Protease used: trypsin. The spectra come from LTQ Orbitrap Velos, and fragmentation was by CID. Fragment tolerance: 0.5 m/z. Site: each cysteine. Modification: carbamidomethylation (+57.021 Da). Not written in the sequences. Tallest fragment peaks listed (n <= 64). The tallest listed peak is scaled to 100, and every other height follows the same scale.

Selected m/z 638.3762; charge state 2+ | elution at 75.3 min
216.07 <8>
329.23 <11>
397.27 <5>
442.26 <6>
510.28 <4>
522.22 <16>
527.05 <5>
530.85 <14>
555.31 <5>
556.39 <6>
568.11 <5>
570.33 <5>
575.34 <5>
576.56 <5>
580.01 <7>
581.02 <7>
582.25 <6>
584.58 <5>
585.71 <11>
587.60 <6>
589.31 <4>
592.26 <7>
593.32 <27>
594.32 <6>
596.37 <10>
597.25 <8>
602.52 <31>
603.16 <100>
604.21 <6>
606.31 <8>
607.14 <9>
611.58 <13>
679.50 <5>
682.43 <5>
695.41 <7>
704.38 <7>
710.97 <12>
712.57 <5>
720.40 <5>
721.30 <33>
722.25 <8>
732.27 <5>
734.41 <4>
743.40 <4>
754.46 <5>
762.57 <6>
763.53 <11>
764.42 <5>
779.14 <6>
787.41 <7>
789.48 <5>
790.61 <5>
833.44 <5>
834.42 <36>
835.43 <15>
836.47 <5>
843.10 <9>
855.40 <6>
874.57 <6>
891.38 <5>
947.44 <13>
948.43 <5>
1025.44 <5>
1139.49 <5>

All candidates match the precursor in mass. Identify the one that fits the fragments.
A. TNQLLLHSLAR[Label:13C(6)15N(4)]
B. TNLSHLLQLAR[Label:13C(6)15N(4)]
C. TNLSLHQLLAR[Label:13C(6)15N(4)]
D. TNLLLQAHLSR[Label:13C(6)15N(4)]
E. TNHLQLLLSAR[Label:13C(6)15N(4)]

D

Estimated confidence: 0.99
What each peak is: y4 at 522.22 | y5 at 593.32 | y6 at 721.30 | y7 at 834.42 | y8 at 947.44 | y9^2+ at 530.85 | b2 at 216.07 | b3 at 329.23 | b4 at 442.26 | b5 at 555.31 | b7 at 754.46 | b8 at 891.38 | y5-H2O at 575.34 | y6-NH3 at 704.38 | y5 13C at 594.32 | y6 13C at 722.25 | y7 13C at 835.43 | y8 13C at 948.43